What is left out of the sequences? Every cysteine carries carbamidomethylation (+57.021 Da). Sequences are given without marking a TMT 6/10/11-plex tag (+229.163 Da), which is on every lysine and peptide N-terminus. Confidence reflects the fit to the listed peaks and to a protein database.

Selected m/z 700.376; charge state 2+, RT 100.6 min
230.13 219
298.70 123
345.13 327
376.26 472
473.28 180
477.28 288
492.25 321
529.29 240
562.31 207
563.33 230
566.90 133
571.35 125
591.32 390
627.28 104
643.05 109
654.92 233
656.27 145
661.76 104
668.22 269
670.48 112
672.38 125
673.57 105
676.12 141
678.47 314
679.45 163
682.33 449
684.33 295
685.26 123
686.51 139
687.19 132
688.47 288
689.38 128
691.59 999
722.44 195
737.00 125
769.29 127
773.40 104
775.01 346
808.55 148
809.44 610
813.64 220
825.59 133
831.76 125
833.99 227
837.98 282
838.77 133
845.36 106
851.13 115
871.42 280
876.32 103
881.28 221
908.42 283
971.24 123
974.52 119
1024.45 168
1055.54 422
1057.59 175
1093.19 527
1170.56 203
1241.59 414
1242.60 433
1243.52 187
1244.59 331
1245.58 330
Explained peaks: {"y1 +K": 376.26, "y2 +W": 562.31, "y3 +C": 722.44, "y4 +S": 809.44, "y5 +V": 908.42, "y6 +F": 1055.54, "b1 +D": 345.13, "b2 +F": 492.25, "b3 +V": 591.32, "b4 +S": 678.47, "b6 +CW": 1024.45, "a3": 563.33, "parent-H2O++": 691.59, "b4 isotope": 679.45}
Top candidate: DFVSCWK - very high, 99%
Mods: only the fixed ones
Chemical formula: C59[13C]8H100N12[15N]2O16S
Calculated mass: 1398.7372 Da
Matched intensity: 34%
From protein: DNA dC->dU-editing enzyme APOBEC-3D (APOBEC3D, Q96AK3)
Organism: Homo sapiens
Order not fixed by the main ion series: none

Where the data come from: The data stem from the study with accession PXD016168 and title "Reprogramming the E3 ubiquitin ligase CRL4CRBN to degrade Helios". The sample was sourced from Homo sapiens. Proteolytic enzyme: trypsin. Acquisition: CID on Orbitrap Fusion Lumos. MS2 resolution: low (0.5 m/z tolerance).